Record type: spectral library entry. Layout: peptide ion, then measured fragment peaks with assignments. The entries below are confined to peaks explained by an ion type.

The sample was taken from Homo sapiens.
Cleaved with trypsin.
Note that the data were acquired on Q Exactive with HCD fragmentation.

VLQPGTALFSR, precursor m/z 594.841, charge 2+
84.045 392 imm(Q-NH3)
86.097 999 imm(L/I)
101.071 456 imm(Q)
120.081 374 imm(F)
127.087 61 int. PG-CO
155.082 54 int. PG
175.119 252 y1
185.165 356 a2
213.159 117 b2
409.217 71 y3
479.757 53 y9-H2O++
522.303 49 y4
751.405 76 y7
848.462 342 y8
Estimated confidence: very strong, 99%

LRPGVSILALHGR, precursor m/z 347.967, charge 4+
110.071 739 imm(H)
158.092 234 y1-NH3
175.119 999 y1
185.102 284 y3++
232.140 282 y2
253.165 745 b2-NH3
270.191 291 b2
369.198 424 y3
424.264 360 b4
435.271 243 int. LALH
482.285 299 y4
553.320 403 y5
666.404 236 y6
Estimated confidence: very strong, 99%